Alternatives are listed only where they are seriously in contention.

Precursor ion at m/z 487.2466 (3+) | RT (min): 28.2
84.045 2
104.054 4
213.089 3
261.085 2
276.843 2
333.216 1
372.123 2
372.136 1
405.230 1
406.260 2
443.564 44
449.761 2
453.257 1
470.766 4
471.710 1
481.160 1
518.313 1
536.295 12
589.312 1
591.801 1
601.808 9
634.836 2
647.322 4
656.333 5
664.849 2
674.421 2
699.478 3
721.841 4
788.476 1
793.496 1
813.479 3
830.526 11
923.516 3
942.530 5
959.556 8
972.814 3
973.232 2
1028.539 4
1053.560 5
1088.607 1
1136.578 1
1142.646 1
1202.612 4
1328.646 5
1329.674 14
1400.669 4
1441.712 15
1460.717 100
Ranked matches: {"[Gln->pyro-Glu]-QEMEERRIVRM": 0.99}
Modified residues: cyclisation to pyroglutamate on the N-terminus
Chemical formula: C59H102N20O19S2
Calculated monoisotopic mass: 1458.7072 Da
Precursor mass error: +7.4 ppm
Matched intensity: 24%
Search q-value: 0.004
From protein: Formin-binding protein 1 (FNBP1, Q96RU3)
Protein positions: 217-227
Protein's organism: Homo sapiens
Precursor neutral mass: 1458.718 Da
Residues the ladder does not order: Q1-M3, V9-M11
What each peak is:
a1: 84.05
imm M: 104.05
a2: 213.09
b3: 372.12
y3: 405.23
b7^2: 471.71
y4: 518.31
y8-NH3^2: 536.30
y9-NH3^2: 601.81
b10-NH3^2: 647.32
y5: 674.42
y6-NH3: 813.48
y6: 830.53
y7-NH3: 942.53
y7: 959.56
y8: 1088.61
y9-NH3: 1202.61

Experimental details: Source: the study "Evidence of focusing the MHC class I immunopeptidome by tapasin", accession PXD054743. The sample was prepared from Homo sapiens. Sample details: strain: LCL 721.220; material: B-lymphoblast cell line; genotype: HLA-B*44:05 with tapasin; extract: MHC class I immunoaffinity purified peptides, acid eluted; fraction: 2. The peptides were not produced by a protease digestion step. The mass spectrometer used for acquisition was TripleTOF 5600.